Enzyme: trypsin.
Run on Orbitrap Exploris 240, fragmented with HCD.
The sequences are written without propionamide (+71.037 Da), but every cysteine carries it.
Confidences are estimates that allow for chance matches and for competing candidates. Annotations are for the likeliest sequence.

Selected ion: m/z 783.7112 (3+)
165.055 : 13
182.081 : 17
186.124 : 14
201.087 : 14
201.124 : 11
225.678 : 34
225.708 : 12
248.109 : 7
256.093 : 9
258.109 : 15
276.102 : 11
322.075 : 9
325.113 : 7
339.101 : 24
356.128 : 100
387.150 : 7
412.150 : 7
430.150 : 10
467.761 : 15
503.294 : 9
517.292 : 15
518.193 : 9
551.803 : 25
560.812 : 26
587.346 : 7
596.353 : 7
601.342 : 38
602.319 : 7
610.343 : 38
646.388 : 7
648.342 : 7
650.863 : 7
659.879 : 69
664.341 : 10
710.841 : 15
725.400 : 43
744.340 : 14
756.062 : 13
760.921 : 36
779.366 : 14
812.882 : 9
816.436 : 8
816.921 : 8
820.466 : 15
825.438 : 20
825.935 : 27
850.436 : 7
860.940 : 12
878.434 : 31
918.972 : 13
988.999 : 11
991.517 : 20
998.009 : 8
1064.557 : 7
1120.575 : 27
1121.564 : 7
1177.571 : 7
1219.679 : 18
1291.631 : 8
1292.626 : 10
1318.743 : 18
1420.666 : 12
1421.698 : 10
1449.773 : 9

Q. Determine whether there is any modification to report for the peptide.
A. None to report.

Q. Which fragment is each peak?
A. y1 = 182.081 | y2 = 356.128 | b2 = 201.124 | b8 = 820.466 | b9++ = 467.761 | b10++ = 517.292 | b11++ = 560.812 | b12 = 1219.679 | b12++ = 610.343 | b13 = 1318.743 | b13++ = 659.879 | b14 = 1449.773 | b14++ = 725.400 | b15++ = 760.921 | b16++ = 825.438 | b11-H2O++ = 551.803 | b12-H2O++ = 601.342 | b13-H2O++ = 650.863 | b16-H2O++ = 816.436 | b16-NH3++ = 816.921 | b20-NH3++ = 988.999 | internal GK = 186.124 | internal AE = 201.087 | internal TC = 276.102 | internal AEAD = 387.150 | b16++ isotope = 825.935

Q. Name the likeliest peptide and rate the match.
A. LSGKPTHVNVSVVMAEADGTCY (confidence 99%)

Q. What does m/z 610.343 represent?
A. m/z 610.343 corresponds to b12++, i.e. the first 12 residues (LSGKPTHVNVSV), charge 2+.

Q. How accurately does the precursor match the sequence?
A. The error is -1.0 ppm relative to the theoretical m/z of 783.7120.